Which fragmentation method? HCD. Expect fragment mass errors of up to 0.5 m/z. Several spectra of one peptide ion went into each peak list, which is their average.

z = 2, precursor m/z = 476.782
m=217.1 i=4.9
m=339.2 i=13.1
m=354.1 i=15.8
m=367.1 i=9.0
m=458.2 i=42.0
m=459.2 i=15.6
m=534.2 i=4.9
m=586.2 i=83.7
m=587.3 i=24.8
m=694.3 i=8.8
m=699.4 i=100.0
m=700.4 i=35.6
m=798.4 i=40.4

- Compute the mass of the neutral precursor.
  By the relation M = (m/z − 1.00728) × 2, M is 951.549 Da.

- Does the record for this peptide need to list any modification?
  No modification to report.

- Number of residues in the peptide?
  9 residues long.

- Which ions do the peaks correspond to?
  458.2 = y(4), 586.2 = y(5) +Q, 699.4 = y(6) +I, 798.4 = y(7) +V, 367.1 = b(4), 354.1 = y(3)-NH3, 339.2 = a(4), 459.2 = y(4) isotope, 587.3 = y(5) isotope, 700.4 = y(6) isotope

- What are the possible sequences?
  GPVIQSPVR (very high, 99%)

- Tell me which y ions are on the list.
  y4, y5, y6 and y7.

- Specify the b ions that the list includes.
  b4.

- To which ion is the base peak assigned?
  The m/z 699.4 peak is y(6), meaning the last 6 residues (IQSPVR), charge 1+.

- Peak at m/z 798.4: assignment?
  What appears at m/z 798.4 is y(7), namely the last 7 residues (VIQSPVR), charge 1+.